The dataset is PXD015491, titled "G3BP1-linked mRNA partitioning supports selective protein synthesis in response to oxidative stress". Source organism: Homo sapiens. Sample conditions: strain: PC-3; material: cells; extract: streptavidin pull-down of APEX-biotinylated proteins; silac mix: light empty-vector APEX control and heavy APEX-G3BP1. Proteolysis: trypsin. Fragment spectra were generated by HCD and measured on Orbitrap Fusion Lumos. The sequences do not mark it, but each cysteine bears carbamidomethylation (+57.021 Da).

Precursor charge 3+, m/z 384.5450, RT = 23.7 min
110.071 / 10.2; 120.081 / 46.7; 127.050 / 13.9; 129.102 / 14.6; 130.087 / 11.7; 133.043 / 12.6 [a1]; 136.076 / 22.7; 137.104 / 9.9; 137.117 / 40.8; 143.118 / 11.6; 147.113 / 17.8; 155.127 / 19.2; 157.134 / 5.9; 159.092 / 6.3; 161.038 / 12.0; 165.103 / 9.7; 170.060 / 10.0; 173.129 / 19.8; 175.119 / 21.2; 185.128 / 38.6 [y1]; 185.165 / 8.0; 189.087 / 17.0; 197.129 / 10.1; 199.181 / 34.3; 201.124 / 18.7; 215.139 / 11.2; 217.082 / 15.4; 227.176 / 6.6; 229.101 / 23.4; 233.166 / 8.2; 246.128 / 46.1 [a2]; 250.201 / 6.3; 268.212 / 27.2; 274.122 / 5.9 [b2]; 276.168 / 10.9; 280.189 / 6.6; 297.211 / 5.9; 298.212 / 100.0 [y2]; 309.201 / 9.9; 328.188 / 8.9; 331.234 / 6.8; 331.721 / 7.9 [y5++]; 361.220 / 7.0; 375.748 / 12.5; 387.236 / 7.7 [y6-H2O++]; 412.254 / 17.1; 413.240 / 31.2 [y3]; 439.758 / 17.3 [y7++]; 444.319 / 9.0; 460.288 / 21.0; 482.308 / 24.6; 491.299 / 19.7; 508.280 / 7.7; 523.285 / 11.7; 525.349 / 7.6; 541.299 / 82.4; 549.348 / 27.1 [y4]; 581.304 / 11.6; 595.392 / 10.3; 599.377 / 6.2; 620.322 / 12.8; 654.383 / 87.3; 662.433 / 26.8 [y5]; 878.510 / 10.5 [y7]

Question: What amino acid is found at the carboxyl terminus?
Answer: R = arginine.

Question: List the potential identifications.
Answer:
* CISELK(+8)DIR(+10) (prob. 0.99)

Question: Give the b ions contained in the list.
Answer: b2.

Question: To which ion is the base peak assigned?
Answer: That peak, m/z 298.212, is y2: the last 2 residues (IR), charge 1+.

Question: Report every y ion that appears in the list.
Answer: y1, y2, y3, y4, y5 and y7.

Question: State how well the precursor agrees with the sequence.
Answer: The deviation from the calculated m/z of 384.5451 is -0.3 ppm.